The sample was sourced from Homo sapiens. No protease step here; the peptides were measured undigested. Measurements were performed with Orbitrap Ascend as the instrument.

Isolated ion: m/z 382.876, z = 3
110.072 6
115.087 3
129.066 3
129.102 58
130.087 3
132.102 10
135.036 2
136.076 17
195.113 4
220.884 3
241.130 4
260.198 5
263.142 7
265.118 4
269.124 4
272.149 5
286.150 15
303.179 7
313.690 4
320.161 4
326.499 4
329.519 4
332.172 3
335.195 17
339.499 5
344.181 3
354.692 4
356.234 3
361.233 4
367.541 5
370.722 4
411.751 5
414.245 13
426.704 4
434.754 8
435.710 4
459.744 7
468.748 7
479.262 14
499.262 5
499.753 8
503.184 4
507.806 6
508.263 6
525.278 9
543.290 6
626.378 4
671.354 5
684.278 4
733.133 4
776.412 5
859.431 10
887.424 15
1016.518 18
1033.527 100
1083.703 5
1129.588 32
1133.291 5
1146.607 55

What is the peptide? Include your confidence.
REKEQSEKL (prob. 99%)

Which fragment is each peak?
132.102  y1
260.198  y2
263.142  b4-18^2+
269.124  b2-17
272.149  b4^2+
286.150  b2
414.245  b3
499.262  b8-18^2+
499.753  b8-17^2+
508.263  b8^2+
525.278  b4-18
543.290  b4
671.354  b5
859.431  a7
887.424  b7
1146.607  precursor

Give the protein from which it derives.
Espin (ESPN, B1AK53), residues 819 to 827.

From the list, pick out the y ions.
y1 and y2.

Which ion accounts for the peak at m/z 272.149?
The peak at m/z 272.149 is the ion b4^2+, which here means the first 4 residues (REKE), charge 2+.

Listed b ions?
b2, b3, b4, b5, b7 and b8.